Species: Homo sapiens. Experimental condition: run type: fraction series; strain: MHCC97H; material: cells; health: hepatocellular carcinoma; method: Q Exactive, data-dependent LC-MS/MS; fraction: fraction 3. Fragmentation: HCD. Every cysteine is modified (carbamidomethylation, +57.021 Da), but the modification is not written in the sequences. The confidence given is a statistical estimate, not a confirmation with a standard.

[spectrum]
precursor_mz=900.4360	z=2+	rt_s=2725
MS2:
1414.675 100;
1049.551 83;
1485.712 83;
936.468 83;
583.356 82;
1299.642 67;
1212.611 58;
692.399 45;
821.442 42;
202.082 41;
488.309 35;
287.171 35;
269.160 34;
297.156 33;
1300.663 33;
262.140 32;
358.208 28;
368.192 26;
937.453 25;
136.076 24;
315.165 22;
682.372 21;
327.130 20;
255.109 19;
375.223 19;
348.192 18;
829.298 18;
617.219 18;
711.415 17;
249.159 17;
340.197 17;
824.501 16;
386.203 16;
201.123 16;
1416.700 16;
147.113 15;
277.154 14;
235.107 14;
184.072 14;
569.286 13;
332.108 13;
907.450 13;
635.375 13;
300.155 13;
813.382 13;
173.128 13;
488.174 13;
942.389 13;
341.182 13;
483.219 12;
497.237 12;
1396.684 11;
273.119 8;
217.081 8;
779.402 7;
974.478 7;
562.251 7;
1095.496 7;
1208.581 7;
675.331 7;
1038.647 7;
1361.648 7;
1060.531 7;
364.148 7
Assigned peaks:
136.076: Y immonium
147.113: y1
173.128: internal SL-CO
184.072: b3-H2O
201.123: internal SL
202.082: b3
249.159: internal YL-CO
262.140: y2
277.154: internal YL
287.171: a4
297.156: b4-H2O
300.155: internal LAD
315.165: b4
358.208: a5
368.192: b5-H2O
375.223: y3
386.203: b5
483.219: b6-H2O
488.309: y4
635.375: y5
692.399: y6
821.442: y7
936.468: y8
1049.551: y9
1212.611: y10
1299.642: y11
1414.675: y12
1485.712: y13
Proposed sequence: GGSLADSYLDEGFLLDK - 99%
Matched intensity: 64%
Backbone bonds with an ion: 14 of 16
Protein match: T-complex protein 1 subunit beta (CCT2, P78371)
Measured neutral mass: 1798.857 Da
Residues whose order the peaks leave open: G1-S3